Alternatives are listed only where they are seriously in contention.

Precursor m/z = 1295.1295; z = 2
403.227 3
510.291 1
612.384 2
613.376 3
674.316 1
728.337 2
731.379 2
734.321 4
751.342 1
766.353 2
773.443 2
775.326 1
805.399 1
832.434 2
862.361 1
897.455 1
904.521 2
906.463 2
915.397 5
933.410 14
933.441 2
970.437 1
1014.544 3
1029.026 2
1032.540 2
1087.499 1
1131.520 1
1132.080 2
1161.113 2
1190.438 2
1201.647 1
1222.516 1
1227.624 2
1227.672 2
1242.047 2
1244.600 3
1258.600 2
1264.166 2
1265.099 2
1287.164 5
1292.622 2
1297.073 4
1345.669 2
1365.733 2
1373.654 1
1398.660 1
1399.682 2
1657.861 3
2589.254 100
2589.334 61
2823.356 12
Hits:
#1 LTLMC[Carbamidomethyl]DQAPGPITMDLTGDLDALK (good)
Formula: C110H185N27O38S3; Mass error: -3.5 ppm; Share of listed intensity explained: 47%; Bonds covered: 9 of 23; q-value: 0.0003; Stretches of unproven order: L1-L3, M4-D6, P9-G10, P11-I12, M14-L16, G18-K24
Peak assignments: 731.38 is y7; 734.32 is b6; 832.43 is y8; 862.36 is b7; 915.40 is b8-H2O; 933.41 is b8; 1087.50 is b10; 1131.52 is y21++; 1292.62 is y12; 1398.66 is b13; 2589.25 is parent

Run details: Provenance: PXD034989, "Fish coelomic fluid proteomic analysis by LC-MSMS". The proteins had been digested by trypsin. Measured on timsTOF Pro.